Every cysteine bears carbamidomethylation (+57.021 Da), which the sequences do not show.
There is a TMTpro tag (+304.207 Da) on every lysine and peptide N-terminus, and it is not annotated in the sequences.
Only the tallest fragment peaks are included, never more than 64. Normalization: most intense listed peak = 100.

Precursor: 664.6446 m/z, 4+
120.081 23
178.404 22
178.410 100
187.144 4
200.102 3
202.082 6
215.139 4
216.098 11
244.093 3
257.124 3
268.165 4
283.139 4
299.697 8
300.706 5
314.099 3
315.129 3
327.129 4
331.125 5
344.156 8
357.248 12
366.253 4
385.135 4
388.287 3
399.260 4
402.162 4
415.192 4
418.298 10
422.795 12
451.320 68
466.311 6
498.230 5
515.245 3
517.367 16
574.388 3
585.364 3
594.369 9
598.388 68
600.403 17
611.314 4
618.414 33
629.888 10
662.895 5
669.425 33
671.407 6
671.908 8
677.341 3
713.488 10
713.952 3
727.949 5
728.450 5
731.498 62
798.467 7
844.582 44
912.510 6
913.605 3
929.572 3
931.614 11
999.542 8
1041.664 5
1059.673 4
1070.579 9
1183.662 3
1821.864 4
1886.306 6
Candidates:
#1 LVTLISQQATLLASNEAFK 99%
Modified residues: only the fixed ones | Share of listed intensity explained: 66% | Backbone bonds with an ion: 15 of 18 | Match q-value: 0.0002 | Protein: B-cell receptor-associated protein 31 (BCAP31, P51572) | Location: 119-137 | Observed mass: 2654.549 Da | Order not fixed by the main ion series: Q8-L11
Interpreted peaks: y1 at 451.320; y2 at 598.388; y2(2+) at 299.697; y3 at 669.425; y4 at 798.467; y5 at 912.510; y6 at 999.542; y7 at 1070.579; y8 at 1183.662; b1 at 418.298; b2 at 517.367; b3 at 618.414; b4 at 731.498; b5 at 844.582; b6 at 931.614; b7 at 1059.673; b3-H2O at 600.403; b4-H2O at 713.488; b6-H2O at 913.605; b7-H2O at 1041.664; int. TL-CO at 187.144; int. QA at 200.102; int. SN at 202.082; int. TL at 215.139; int. SQ at 216.098; int. NE at 244.093; int. QQ at 257.124; int. NEA at 315.129; int. SNE at 331.125; int. SQQ at 344.156; int. ATLL at 399.260; int. ASNE at 402.162; int. SQQA at 415.192; immonium F at 120.081

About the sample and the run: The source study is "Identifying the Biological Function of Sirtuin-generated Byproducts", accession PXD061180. Sample origin: Homo sapiens. Experimental condition: strain: HCT116; material: cell lysate; extract: soluble fraction after 48-58 °C heat gradient; multiplexed treatments: water control, O-acetyl-ADP-ribose, ADP-ribose, nicotinamide, NAD, AMP (1 mM each). Digestion: trypsin. The peptide ions were fragmented by HCD; the mass spectrometer was Orbitrap Fusion Lumos.